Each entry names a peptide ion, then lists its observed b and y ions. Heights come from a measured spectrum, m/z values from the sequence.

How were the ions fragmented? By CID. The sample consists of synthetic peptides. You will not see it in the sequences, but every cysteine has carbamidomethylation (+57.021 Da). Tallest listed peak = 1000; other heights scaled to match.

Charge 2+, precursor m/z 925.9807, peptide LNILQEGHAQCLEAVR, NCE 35
274.187, 10 y2
341.218, 200 b3
345.224, 150 y3
454.302, 50 b4
474.267, 120 y4
542.272, 20 y9^2
570.783, 30 y10^2
582.361, 70 b5
587.351, 80 y5
635.304, 30 y11^2
699.333, 110 y12^2
711.404, 80 b6
747.382, 360 y6
753.872, 10 b13^2
755.875, 580 y13^2
768.425, 50 b7
812.417, 480 y14^2
838.925, 10 b15^2
869.439, 150 y15^2
875.440, 800 y7
905.484, 440 b8
946.477, 780 y8
976.521, 250 b9
1083.536, 430 y9
1104.580, 210 b10
1140.558, 1000 y10
1264.610, 80 b11
1269.600, 700 y11
1377.694, 90 b12
1397.659, 380 y12
1506.737, 220 b13
1510.743, 90 y13
1577.774, 60 b14
1676.842, 200 b15

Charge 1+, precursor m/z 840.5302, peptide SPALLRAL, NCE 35
256.129, 90 b3
359.240, 50 y3
369.213, 230 b4
472.324, 70 y4
482.297, 220 b5
585.408, 110 y5
638.398, 1000 b6
656.445, 230 y6
709.436, 490 b7
753.498, 70 y7

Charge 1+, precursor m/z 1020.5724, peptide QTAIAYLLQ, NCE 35
373.245, 21 y3
414.235, 21 b4
485.272, 43 b5
536.308, 170 y4
607.345, 149 y5
648.335, 340 b6
720.429, 117 y6
761.419, 851 b7
791.466, 64 y7
874.503, 1000 b8
892.514, 11 y8

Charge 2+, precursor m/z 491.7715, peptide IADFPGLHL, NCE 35
185.128, 270 b2
269.161, 40 y2
300.155, 240 b3
399.711, 10 y7^2
426.224, 110 b8^2
435.229, 20 y8^2
439.266, 60 y4
447.224, 260 b4
536.319, 870 y5
544.277, 30 b5
683.388, 230 y6
714.382, 20 b7
798.414, 1000 y7
851.441, 20 b8
869.452, 190 y8

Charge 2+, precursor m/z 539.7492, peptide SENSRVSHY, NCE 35
182.081, 30 y1
217.082, 50 b2
319.140, 130 y2
406.172, 110 y3
418.157, 50 b4
431.712, 340 y7^2
449.212, 1000 b8^2
496.233, 50 y8^2
505.241, 60 y4
574.258, 100 b5
661.342, 30 y5
673.326, 160 b6
748.374, 60 y6
760.358, 270 b7
862.417, 130 y7
897.417, 110 b8

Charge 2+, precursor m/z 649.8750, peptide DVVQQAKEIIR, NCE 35
215.103, 120 b2
288.203, 90 y2
314.171, 70 b3
365.235, 10 y6^2
385.214, 110 b7^2
401.287, 160 y3
429.264, 30 y7^2
442.230, 60 b4
449.735, 20 b8^2
493.293, 150 y8^2
506.277, 30 b9^2
530.330, 300 y4
542.827, 1000 y9^2
562.819, 50 b10^2
570.288, 120 b5
592.362, 890 y10^2
641.325, 920 b6
658.425, 240 y5
729.462, 480 y6
769.420, 110 b7
857.520, 460 y7
898.463, 110 b8
985.579, 330 y8
1011.547, 60 b9
1084.647, 100 y9
1124.631, 60 b10

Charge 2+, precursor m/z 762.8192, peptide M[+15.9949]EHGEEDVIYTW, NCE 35
277.085, 20 b2
306.145, 400 y2
414.144, 10 b3
469.208, 370 y3
471.166, 20 b4
472.177, 20 b8^2
528.719, 100 b9^2
582.292, 140 y4
600.208, 30 b5
610.250, 240 b10^2
624.780, 30 y10^2
660.774, 1000 b11^2
681.361, 30 y5
689.302, 20 y11^2
729.251, 40 b6
844.278, 30 b7
943.346, 320 b8
1054.473, 20 y8
1056.430, 920 b9
1219.494, 750 b10
1320.541, 180 b11

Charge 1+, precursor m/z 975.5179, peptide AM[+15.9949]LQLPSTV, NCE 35
332.164, 40 b3
403.219, 110 y4
460.222, 60 b4
516.303, 100 y5
573.307, 1000 b5
644.361, 40 y6
670.359, 40 b6
757.391, 130 b7
858.439, 480 b8
904.481, 30 y8

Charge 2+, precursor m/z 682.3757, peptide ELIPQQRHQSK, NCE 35
234.145, 20 y2
243.134, 80 b2
356.218, 20 b3
362.203, 10 y3
499.262, 30 y4
501.778, 10 b8^2
504.770, 1000 y8^2
561.312, 160 y9^2
565.807, 80 b9^2
609.323, 100 b10^2
617.854, 170 y10^2
655.363, 70 y5
783.422, 40 y6
865.489, 30 b7
911.481, 20 y7
1002.548, 50 b8
1008.533, 410 y8
1130.607, 30 b9
1217.639, 10 b10

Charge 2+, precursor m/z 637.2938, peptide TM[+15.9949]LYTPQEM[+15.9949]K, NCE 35
249.090, 290 b2
294.148, 70 y2
362.174, 370 b3
423.191, 60 y3
513.252, 40 y8^2
525.238, 350 b4
551.249, 20 y4
586.770, 110 y9^2
626.285, 330 b5
648.302, 750 y5
723.338, 10 b6
749.350, 1000 y6
851.397, 40 b7
912.413, 750 y7
980.439, 40 b8
1025.497, 960 y8
1127.475, 40 b9

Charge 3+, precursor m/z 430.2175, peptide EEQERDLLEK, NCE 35
147.113, 104 y1
195.123, 42 y3^2
251.665, 62 y4^2
259.092, 42 b2
276.155, 125 y2
309.179, 42 y5^2
387.151, 729 b3
389.239, 875 y3
394.164, 104 b6^2
450.707, 42 b7^2
451.751, 1000 y7^2
502.324, 188 y4
507.249, 208 b8^2
516.194, 479 b4
571.770, 21 b9^2
580.301, 21 y9^2
617.350, 188 y5
773.452, 62 y6

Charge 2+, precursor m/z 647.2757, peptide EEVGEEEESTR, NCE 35
259.092, 140 b2
276.167, 80 y2
358.161, 40 b3
363.199, 280 y3
415.182, 70 b4
468.699, 50 y8^2
492.241, 290 y4
518.233, 1000 y9^2
544.225, 110 b5
582.754, 60 y10^2
621.284, 460 y5
673.268, 70 b6
750.326, 810 y6
802.310, 40 b7
879.369, 180 y7
931.353, 60 b8
936.391, 770 y8
1018.385, 20 b9
1035.459, 310 y9
1119.432, 20 b10

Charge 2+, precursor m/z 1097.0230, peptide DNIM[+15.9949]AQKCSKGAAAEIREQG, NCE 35
489.242, 80 y4
490.197, 50 b4
561.234, 50 b5
565.302, 20 y11^2
602.326, 300 y5
608.818, 60 y12^2
625.287, 40 b11^2
688.833, 40 y13^2
689.292, 40 b6
696.324, 10 b13^2
731.368, 150 y6
752.880, 90 y14^2
796.364, 50 b15^2
802.405, 100 y7
816.910, 30 y15^2
817.387, 70 b7
852.428, 80 y16^2
873.442, 120 y8
925.946, 140 y17^2
930.956, 50 b17^2
944.480, 80 y9
977.418, 60 b8
982.488, 190 y18^2
995.478, 120 b18^2
1001.501, 410 y10
1039.510, 1000 y19^2
1059.507, 190 b19^2
1129.596, 90 y11
1192.545, 120 b10
1216.628, 160 y12
1249.566, 30 b11
1320.604, 40 b12
1376.659, 210 y13
1391.641, 50 b13
1462.678, 40 b14
1504.754, 130 y14
1591.720, 120 b15
1632.812, 20 y15
1703.849, 70 y16
1704.804, 20 b16